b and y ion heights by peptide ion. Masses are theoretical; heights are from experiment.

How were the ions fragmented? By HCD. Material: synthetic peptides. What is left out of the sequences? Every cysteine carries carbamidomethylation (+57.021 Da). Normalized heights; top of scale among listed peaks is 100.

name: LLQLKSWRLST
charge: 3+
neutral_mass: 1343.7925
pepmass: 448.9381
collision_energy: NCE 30
mass: [120.066, 207.098, 227.175, 320.182, 355.234, 439.248, 476.283, 495.790, 513.316, 559.819, 616.362, 662.362, 749.394, 877.489, 990.573]
int: [10, 5, 21, 2, 11, 22, 13, 21, 5, 38, 100, 24, 87, 52, 32]
assignment: ["y1", "y2", "b2", "y3", "b3", "y7++", "y4", "y8++", "b8++", "y9++", "y10++", "y5", "y6", "y7", "y8"]

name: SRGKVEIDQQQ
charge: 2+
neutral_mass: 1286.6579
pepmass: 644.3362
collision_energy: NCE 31
mass: [147.076, 275.135, 443.243, 507.272, 528.325, 571.302, 657.368, 770.452, 885.479, 1013.537, 1141.596]
int: [55, 36, 48, 25, 33, 64, 58, 48, 100, 71, 26]
assignment: ["y1", "y2", "b8++", "b9++", "b5", "b10++", "b6", "b7", "b8", "b9", "b10"]

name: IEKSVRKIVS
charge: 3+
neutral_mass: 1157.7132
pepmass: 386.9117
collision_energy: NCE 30
mass: [106.050, 205.118, 243.134, 394.753, 421.266, 446.297, 458.801, 477.808, 523.322, 527.343, 557.329, 701.467, 788.499, 841.525]
int: [38, 19, 16, 8, 25, 4, 63, 16, 100, 12, 3, 6, 51, 13]
assignment: ["y1", "y2", "b2", "y7++", "b7++", "y4", "y8++", "b8++", "y9++", "b9++", "b5", "y6", "y7", "b7"]